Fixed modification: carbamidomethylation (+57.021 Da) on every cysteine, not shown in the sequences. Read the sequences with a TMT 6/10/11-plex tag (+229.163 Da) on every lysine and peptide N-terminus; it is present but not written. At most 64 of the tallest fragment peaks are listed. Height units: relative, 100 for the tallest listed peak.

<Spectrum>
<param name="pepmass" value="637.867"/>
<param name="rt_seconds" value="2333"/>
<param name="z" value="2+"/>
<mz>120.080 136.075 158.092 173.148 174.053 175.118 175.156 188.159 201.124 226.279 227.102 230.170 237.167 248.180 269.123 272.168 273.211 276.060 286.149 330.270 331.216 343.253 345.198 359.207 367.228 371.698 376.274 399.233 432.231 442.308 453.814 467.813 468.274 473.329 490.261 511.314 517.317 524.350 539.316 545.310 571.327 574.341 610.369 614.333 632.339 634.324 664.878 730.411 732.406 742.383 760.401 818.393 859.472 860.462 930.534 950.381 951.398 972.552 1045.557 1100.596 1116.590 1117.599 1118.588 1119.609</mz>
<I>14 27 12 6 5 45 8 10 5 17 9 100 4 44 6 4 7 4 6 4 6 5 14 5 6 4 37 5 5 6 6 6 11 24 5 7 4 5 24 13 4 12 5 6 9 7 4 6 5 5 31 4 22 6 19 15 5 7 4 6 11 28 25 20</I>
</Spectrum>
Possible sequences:
1) DSLSQVLQR, near certain, 99%
PTMs: only the fixed ones | Monoisotopic mass: 1273.7193 Da | Explained intensity: 40% | Backbone bonds with an ion: 8 of 8 | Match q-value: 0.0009 | Organism: Homo sapiens | Measured neutral mass: 1273.719 Da | Order not fixed by the main ion series: none
Fragment matches: 230.170 [intact tag], 175.118 [y(1)], 760.401 [b(5)], 859.472 [b(6)], 930.534 [y(8)], 345.198 [b(1)], 545.310 [b(3)], 158.092 [y(1)-NH3], 632.339 [b(4)], 972.552 [b(7)], 730.411 [y(6)], 614.333 [b(4)-H2O], 286.149 [y(2)-NH3], 1100.596 [b(8)], 742.383 [b(5)-H2O], 432.231 [b(2)], 399.233 [y(3)-NH3], 732.406 [a(5)], 517.317 [a(3)]

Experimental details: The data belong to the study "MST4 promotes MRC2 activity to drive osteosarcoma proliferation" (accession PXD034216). organism=Homo sapiens. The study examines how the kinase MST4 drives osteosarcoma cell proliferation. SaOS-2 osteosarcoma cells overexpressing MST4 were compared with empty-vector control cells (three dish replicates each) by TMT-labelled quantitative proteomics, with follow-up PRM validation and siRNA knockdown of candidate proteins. Recorded for this sample: strain: SaOS-2; material: osteosarcoma cells; tmt mix: MST4 overexpression and empty vector control, three replicates each. Proteins were proteolysed with trypsin. Instrument and fragmentation method: Orbitrap Fusion, HCD.